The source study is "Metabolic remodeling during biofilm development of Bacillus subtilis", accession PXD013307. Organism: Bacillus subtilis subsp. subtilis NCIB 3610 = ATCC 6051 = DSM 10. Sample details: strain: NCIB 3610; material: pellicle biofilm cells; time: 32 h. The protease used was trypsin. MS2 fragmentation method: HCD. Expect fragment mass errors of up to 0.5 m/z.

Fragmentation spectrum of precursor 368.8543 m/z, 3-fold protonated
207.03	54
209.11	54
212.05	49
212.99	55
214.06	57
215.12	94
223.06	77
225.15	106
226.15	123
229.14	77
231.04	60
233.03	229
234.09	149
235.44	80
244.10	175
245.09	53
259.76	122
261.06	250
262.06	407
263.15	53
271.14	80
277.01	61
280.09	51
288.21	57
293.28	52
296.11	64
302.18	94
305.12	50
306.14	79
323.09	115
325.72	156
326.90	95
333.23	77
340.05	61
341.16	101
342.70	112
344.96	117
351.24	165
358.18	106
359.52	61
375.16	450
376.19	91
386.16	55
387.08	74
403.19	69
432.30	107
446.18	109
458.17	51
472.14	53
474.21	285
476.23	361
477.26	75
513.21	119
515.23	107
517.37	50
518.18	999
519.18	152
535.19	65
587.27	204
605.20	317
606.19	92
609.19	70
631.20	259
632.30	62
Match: MRDDIVNNK
Match probability: 99%
Other candidates: none
Chemical formula: C44H77N15O16S
Backbone bonds with an ion: 6 of 8
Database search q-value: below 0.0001
From protein: Alpha-galactosidase (melA, O34645)
Location: 292-300
Precursor neutral mass: 1103.541 Da
Order not fixed by the main ion series: M1-R2, N8-K9
Assignments:
b4+ 518.18
y3+ 375.16
y4+ 474.21
b5+ 631.20
y2+ 261.06
y5+ 587.27
y2-NH3+ 244.10
b4+ isotope 519.18
b4++ 259.76
y3+ isotope 376.19
b3+ 403.19
b5+ isotope 632.30
b2+ 288.21